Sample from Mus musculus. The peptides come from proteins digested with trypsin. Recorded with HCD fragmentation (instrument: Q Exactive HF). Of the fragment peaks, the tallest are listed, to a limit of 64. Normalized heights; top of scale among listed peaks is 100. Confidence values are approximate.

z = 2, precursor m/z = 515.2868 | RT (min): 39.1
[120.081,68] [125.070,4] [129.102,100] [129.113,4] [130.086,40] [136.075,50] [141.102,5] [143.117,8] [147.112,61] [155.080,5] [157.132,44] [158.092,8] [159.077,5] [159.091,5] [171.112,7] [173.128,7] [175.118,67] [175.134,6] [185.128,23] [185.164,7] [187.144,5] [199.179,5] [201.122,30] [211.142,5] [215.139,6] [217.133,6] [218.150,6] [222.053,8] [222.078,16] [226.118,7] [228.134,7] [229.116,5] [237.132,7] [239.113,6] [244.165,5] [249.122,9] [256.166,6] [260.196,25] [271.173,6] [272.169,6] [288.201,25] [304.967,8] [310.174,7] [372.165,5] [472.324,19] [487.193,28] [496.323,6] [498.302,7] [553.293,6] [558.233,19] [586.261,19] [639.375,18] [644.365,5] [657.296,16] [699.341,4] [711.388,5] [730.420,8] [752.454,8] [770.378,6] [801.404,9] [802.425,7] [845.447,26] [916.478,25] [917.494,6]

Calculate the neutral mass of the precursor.
It comes to 1028.559 Da, via (m/z − 1.00728) × 2.

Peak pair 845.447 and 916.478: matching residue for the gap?
The two peaks differ by 71.031; this matches alanine (A), residue mass 71.037.

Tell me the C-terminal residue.
The residue is lysine (K).

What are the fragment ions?
147.112,y1
260.196,y2
496.323,y4
730.420,y6
845.447,y7
916.478,y8
185.128,b2
770.378,b7
129.102,y1-18
130.086,y1-17
157.132,a2
372.165,int(SFH)
487.193,int(DSFH)
120.081,F immonium

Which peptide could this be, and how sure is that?
IADSFHVIK (99%)

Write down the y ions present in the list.
y1, y2, y4, y6, y7 and y8.

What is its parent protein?
Nuclear receptor coactivator 4 (Ncoa4, Q5U4H9), residues 494 to 502.

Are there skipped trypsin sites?
The peptide contains none.

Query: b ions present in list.
b2 and b7.